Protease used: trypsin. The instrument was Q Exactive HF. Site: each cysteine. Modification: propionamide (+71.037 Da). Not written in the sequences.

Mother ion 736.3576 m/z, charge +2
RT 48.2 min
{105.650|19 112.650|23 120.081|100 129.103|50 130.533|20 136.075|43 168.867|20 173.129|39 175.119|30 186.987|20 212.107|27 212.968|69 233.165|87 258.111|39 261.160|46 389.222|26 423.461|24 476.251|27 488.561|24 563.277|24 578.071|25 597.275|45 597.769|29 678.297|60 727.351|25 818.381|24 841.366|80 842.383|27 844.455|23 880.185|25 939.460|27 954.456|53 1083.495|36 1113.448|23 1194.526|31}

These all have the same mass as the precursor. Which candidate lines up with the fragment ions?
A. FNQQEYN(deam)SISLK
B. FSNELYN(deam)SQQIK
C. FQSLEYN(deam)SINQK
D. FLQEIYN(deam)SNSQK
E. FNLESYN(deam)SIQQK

The answer is D. Ion matches (b and y): 0 for A, 0 for B, 3 for C, 8 for D and 0 for E.

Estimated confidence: 98%
Explained peaks: 120.081: immonium F | 129.103: y1-H2O | 136.075: immonium Y | 233.165: a2 | 258.111: int. QE | 261.160: b2 | 389.222: b3 | 476.251: y4 | 563.277: y5 | 597.275: y10-H2O^2 | 597.769: y10-NH3^2 | 678.297: y6 | 727.351: precursor-H2O^2 | 841.366: y7 | 954.456: y8 | 1083.495: y9 | 1194.526: y10-NH3